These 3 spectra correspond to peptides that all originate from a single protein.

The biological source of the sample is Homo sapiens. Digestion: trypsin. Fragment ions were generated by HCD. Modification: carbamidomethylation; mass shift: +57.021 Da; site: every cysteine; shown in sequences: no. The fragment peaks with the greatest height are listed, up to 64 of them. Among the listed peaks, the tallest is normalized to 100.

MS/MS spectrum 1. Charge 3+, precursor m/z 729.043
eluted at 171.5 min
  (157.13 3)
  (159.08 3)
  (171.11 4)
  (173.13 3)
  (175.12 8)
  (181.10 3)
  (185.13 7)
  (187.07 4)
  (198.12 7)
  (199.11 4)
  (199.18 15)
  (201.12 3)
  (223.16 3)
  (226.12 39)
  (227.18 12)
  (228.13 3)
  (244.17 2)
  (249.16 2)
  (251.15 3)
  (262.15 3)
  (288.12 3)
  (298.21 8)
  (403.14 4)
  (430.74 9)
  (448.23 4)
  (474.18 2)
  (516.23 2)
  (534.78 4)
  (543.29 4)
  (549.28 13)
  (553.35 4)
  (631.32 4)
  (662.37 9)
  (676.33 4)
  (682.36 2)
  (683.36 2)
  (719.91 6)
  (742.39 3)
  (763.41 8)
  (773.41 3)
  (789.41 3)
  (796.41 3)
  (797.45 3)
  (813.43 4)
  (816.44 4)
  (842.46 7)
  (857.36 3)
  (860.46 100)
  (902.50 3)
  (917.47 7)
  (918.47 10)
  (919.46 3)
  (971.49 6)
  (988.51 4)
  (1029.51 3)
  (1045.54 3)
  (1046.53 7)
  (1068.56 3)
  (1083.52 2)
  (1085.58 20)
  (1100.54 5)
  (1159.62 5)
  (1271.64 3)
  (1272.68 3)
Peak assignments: 175.12: y1 +R, 262.15: y2 +S, 448.23: y3 +W, 549.28: y4 +T, 662.37: y5 +I, 763.41: y6 +T, 860.46: y7 +P, 430.74: y7²⁺, 988.51: y8 +Q, 1085.58: y9 +P, 543.29: y9²⁺, 1271.64: y11 +GE, 227.18: b2 +II, 742.39: b6, 813.43: b7 +A, 1100.54: b10 +TGE, 842.46: y7-H2O, 1068.56: y9-NH3, 534.78: y9-NH3²⁺, 796.41: b7-NH3, 1083.52: b10-NH3, 199.18: a2, 159.08: internal TG, 171.11: internal PT-CO, 181.10: internal PT-H2O, 187.07: internal GE, 198.12: internal PQ-CO, 199.11: internal PT, 226.12: internal PQ, 228.13: internal LN, 288.12: internal TGE, 403.14: internal NCQ, 474.18: internal NCQA, 516.23: internal LNCQ
Best candidate: IILNCQATGEPQPTITWSR
ID confidence: firm

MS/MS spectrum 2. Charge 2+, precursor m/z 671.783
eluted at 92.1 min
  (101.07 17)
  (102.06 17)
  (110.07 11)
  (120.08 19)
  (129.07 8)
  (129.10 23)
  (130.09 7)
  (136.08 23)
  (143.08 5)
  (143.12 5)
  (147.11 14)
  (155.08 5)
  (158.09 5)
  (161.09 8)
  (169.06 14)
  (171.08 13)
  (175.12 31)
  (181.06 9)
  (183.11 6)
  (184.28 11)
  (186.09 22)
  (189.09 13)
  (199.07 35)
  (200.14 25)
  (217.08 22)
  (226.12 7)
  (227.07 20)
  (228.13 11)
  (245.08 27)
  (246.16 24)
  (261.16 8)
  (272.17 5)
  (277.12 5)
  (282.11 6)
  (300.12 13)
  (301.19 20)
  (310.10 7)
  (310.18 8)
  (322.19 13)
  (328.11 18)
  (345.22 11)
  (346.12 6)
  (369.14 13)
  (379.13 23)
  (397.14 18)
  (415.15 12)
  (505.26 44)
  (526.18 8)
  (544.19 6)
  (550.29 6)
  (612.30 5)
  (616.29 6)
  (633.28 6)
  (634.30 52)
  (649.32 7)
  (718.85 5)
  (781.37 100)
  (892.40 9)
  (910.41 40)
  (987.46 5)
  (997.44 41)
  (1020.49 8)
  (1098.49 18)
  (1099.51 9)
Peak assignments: 175.12: y1 +R, 246.16: y2 +A, 345.22: y3 +V, 505.26: y4 +C, 634.30: y5 +E, 781.37: y6 +F, 910.41: y7 +E, 997.44: y8 +S, 1098.49: y9 +T, 245.08: b2 +ED, 346.12: b3 +T, 158.09: y1-NH3, 616.29: y5-H2O, 892.40: y7-H2O, 227.07: b2-H2O, 328.11: b3-H2O, 415.15: b4-H2O, 544.19: b5-H2O, 102.06: a1, 217.08: a2, 161.09: internal TS-CO, 171.08: internal TS-H2O, 189.09: internal TS, 277.12: internal EF, 120.08: imm. F
Best candidate: EDTSEFECVAR
ID confidence: firm

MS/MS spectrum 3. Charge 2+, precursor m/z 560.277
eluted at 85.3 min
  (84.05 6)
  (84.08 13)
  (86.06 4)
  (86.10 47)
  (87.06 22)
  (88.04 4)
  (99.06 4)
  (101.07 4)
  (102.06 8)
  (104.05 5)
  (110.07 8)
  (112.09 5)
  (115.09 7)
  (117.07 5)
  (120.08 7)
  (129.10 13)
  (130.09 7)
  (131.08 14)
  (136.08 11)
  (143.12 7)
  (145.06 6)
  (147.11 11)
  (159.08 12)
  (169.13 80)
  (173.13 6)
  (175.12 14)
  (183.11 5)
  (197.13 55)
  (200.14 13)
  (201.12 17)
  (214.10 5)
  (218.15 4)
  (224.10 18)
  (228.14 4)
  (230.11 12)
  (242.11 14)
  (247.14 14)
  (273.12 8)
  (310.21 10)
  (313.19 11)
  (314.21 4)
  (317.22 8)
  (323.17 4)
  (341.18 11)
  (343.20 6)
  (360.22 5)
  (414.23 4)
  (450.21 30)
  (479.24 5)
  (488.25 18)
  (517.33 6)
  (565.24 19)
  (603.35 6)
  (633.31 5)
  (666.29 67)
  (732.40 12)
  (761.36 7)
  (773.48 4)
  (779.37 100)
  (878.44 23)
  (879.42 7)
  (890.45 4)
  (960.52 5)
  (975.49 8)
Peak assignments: 175.12: y1 +R, 450.21: y4 +SMG, 565.24: y5 +D, 666.29: y6 +T, 779.37: y7 +L, 878.44: y8 +V, 975.49: y9 +P, 488.25: y9²⁺, 145.06: b2 +GS, 242.11: b3 +P, 341.18: b4 +V, 761.36: y7-H2O, 479.24: y9-H2O²⁺, 224.10: b3-H2O, 323.17: b4-H2O, 117.07: a2, 313.19: a4, 169.13: internal PV-CO, 197.13: internal PV, 310.21: internal PVL, 314.21: internal VLT, 86.10: imm. L/I, 88.04: imm. D, 104.05: imm. M, 112.09: imm. R-NH3
Best candidate: GSPVLTDSMGR
ID confidence: firm

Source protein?
Hemicentin-1 (HMCN1, Q96RW7).